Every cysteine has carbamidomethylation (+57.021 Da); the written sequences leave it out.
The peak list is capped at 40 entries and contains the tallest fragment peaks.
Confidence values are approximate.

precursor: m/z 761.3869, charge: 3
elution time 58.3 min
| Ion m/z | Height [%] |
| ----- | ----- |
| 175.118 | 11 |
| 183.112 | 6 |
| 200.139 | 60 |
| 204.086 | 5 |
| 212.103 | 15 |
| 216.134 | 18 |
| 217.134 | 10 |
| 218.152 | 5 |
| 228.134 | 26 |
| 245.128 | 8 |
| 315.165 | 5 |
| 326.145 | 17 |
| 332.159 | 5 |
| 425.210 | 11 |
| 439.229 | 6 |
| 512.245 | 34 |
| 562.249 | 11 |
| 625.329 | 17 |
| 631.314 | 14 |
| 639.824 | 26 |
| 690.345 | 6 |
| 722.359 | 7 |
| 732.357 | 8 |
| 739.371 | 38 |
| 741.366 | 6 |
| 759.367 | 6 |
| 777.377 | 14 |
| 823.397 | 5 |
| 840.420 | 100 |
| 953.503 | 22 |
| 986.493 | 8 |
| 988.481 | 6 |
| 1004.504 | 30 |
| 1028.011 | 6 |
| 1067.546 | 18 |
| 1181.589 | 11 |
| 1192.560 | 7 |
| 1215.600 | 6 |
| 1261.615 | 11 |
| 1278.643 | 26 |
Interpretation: NISKPFSTEPNNLTNLSSYR
Reliability: confident, 99%
Calculated mass: 2281.1339 Da; Share of listed intensity explained: 88%; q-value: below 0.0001; Source protein: Large ribosomal subunit protein eL28 (A0A7M7T695); Position in protein: 22-41; Organism: Nasonia vitripennis; Observed mass: 2281.139 Da
Labelled peaks: 175.118 is y1, 200.139 is a2, 212.103 is internal PN, 216.134 is internal SK, 217.134 is internal PF-CO, 228.134 is b2, 245.128 is internal PF, 315.165 is b3, 326.145 is internal PNN, 332.159 is internal PFS, 425.210 is y3, 439.229 is internal PNNL, 512.245 is y4, 562.249 is internal PFSTE, 625.329 is y5, 631.314 is y11-NH3++, 639.824 is y11++, 739.371 is y6, 823.397 is y7-NH3, 840.420 is y7, 953.503 is y8, 986.493 is b9-H2O, 1004.504 is b9, 1028.011 is y18++, 1067.546 is y9, 1181.589 is y10, 1215.600 is b11, 1261.615 is y11-NH3, 1278.643 is y11

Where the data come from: This sample is of Nasonia vitripennis origin. Enzymatic digestion was performed using trypsin. Instrument | Q Exactive HF.